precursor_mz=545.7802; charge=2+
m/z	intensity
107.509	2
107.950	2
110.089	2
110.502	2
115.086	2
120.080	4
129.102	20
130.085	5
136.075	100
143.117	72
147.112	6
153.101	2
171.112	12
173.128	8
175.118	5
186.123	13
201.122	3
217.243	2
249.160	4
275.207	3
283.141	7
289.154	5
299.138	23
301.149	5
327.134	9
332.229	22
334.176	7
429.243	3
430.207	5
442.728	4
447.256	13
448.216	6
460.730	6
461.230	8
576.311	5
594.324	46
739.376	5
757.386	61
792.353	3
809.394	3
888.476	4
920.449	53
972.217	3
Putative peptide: GLYYFDGKK
Confidence in the match: very strong
Other candidates: -
Chemical formula: C53H75N11O14
Theoretical neutral mass: 1089.5495 Da
Matched intensity: 88%
Source protein: histidine kinase (Fjoh_4193, A5FC73)
Matched peaks: immonium F at 120.08; y1-18 at 129.10; y1-17 at 130.09; immonium Y at 136.08; a2 at 143.12; y1 at 147.11; b2-18 at 153.10; b2 at 171.11; int GK at 186.12; y2 at 275.21; y5-17(2+) at 289.15; int YY-28 at 299.14; int DGK at 301.15; int YY at 327.13; y3 at 332.23; b3 at 334.18; y4-18 at 429.24; y4 at 447.26; int FDGK at 448.22; y7(2+) at 460.73; y5-18 at 576.31; y5 at 594.32; y6-18 at 739.38; y6 at 757.39; y7 at 920.45

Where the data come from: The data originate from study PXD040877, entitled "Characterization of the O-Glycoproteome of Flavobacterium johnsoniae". Organism(s): Flavobacterium johnsoniae UW101. The sample: strain: UW101; extract: SDS-PAGE gel bands, trypsin digest. The enzyme used for digestion was trypsin. Instrument for these spectra: Orbitrap Fusion Lumos.